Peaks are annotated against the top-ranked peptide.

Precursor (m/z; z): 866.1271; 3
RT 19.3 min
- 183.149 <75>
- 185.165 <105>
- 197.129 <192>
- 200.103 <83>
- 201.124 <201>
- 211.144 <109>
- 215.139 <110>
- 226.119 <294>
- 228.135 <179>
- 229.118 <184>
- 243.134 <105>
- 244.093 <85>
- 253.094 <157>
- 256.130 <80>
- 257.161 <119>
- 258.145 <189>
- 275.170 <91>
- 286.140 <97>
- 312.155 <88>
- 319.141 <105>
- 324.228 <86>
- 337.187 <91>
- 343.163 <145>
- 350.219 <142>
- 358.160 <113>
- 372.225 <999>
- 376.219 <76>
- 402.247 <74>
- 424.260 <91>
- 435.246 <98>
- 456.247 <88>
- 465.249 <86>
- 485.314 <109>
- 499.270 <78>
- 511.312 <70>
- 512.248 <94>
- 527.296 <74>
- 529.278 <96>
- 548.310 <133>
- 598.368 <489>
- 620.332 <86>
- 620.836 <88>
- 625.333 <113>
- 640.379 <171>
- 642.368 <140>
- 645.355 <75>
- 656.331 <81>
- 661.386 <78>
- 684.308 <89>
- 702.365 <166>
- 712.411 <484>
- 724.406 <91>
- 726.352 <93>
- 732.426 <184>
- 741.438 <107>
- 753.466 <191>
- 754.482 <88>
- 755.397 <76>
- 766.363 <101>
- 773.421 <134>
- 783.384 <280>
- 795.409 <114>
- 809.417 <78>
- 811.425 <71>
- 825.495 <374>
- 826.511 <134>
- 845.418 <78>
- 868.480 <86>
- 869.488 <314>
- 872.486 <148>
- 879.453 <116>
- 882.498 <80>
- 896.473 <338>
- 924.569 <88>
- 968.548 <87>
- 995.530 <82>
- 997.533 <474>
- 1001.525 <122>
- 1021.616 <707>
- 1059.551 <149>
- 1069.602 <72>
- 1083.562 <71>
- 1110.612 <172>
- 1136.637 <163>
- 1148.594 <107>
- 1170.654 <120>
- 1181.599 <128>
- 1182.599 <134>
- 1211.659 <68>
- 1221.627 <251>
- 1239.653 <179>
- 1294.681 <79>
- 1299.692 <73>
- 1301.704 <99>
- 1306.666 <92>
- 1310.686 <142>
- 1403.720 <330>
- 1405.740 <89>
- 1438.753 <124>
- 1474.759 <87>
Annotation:
* 275.170 = y2+
* 372.225 = y3+
* 485.314 = y4+
* 845.418 = y7+
* 1059.551 = y9+
* 527.296 = b4+
* 640.379 = b5+
* 753.466 = b6+
* 882.498 = b7+
* 997.533 = b8+
* 499.270 = b8++
* 1110.612 = b9+
* 1239.653 = b10+
* 620.332 = b10++
* 1310.686 = b11+
* 1438.753 = b12+
* 257.161 = y2-H2O+
* 258.145 = y2-NH3+
* 1221.627 = b10-H2O+
* 811.425 = b14-NH3++
* 1211.659 = a10+
* 358.160 = internal IED
* 620.836 = b10++ 13C
Shortlist:
  RIQEIIEDLEAQVTLEC[Carbamidomethyl]AIPQK [very high, 99%]
Modifications: carbamidomethylation on C17; Chemical formula: C112H190N30O38S; Precursor mass error: +0.6 ppm; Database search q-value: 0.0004; Protein match: Vigilin (HDLBP, Q00341); Residues: 862-883; Taxon: Homo sapiens; Observed mass: 2595.359 Da

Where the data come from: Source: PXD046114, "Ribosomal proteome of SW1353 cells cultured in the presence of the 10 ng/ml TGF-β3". Origin (species): Homo sapiens. Protein cleavage by trypsin. Source instrument: Q Exactive HF.